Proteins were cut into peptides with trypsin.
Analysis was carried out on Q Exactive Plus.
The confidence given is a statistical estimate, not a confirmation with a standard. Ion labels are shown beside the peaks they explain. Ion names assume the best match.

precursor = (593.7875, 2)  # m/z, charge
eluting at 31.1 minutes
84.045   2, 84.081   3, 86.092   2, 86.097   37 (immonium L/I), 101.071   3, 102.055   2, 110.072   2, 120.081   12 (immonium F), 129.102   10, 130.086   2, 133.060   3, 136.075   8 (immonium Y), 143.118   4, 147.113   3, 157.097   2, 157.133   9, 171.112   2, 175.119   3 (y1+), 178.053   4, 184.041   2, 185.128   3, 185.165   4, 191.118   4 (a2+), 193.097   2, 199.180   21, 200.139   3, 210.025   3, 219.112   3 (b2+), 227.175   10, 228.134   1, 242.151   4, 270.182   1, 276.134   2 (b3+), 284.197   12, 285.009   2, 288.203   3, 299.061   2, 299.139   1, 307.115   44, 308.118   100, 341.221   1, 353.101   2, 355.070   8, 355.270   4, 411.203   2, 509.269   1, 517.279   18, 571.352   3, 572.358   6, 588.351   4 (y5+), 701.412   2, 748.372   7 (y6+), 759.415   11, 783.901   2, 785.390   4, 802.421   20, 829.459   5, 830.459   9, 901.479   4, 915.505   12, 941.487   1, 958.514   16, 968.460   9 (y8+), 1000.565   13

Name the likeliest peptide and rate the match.
FAGYC[Carbamidomethyl]LNVSR [very high]

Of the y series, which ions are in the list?
y1, y5, y6 and y8.

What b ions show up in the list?
b2 and b3.

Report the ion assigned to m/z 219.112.
The signal at m/z 219.112 corresponds to b2+, namely the first 2 residues (FA), charge 1+.

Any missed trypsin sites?
It has none.